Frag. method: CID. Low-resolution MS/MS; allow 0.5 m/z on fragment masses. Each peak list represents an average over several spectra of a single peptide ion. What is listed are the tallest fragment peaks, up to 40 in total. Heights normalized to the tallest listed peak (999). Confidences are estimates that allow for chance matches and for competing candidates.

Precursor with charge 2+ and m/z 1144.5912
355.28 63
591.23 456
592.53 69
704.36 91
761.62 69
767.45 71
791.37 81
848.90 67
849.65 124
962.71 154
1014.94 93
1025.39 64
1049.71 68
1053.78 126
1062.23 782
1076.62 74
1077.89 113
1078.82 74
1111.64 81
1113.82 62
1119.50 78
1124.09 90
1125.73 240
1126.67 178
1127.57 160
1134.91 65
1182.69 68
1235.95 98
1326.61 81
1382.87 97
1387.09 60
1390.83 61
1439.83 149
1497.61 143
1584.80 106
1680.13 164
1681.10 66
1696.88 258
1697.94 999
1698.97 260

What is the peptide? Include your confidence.
[iTRAQ8plex]-GFNLILSGEFDSLPEQAF
P(correct): 0.99

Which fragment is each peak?
591.23: y5, 704.36: y6, 791.37: y7, 849.65: b5, 962.71: b6, 1049.71: b7, 1053.78: y9, 1182.69: y10, 1235.95: b9, 1326.61: y12, 1382.87: b10, 1439.83: y13, 1497.61: b11, 1584.80: b12, 1697.94: b13, 1698.97: b13 iso1

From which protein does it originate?
ATP synthase subunit beta, chloroplastic (atpB, P19366), residues 457 to 474.